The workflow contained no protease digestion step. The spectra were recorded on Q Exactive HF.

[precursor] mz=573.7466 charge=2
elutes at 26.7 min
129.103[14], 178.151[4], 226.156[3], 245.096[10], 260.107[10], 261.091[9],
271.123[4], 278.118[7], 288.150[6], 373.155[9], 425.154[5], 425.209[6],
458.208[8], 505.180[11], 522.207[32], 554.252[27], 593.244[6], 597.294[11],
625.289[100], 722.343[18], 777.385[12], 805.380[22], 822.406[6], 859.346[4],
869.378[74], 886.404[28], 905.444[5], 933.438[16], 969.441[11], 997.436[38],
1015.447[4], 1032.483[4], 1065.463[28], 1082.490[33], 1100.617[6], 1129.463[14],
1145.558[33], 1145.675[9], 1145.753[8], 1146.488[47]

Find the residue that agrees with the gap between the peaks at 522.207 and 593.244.
Difference 71.037, in line with alanine (A) (residue mass 71.037).

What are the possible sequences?
MRHEAPM[Oxidation]QM (high)

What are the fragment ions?
245.096 -> internal PM[Oxidation]; 260.107 -> y2-H2O; 261.091 -> y2-NH3; 271.123 -> b2-NH3; 278.118 -> y2; 288.150 -> b2; 373.155 -> internal PM[Oxidation]Q; 425.154 -> y3; 425.209 -> b3; 458.208 -> y4-CH4SO; 505.180 -> y4-NH3; 522.207 -> y4; 554.252 -> b4; 593.244 -> y5; 597.294 -> a5; 625.289 -> b5; 722.343 -> b6; 805.380 -> b7-CH4SO; 859.346 -> y7; 869.378 -> b7; 933.438 -> b8-CH4SO; 969.441 -> a8; 997.436 -> b8; 1015.447 -> y8; 1146.488 -> p

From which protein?
Ras-related protein Rab-3C (RAB3C, Q96E17), residues 1 to 9.

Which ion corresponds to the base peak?
m/z 625.289 is identified as b5, representing the first 5 residues (MRHEA), charge 1+.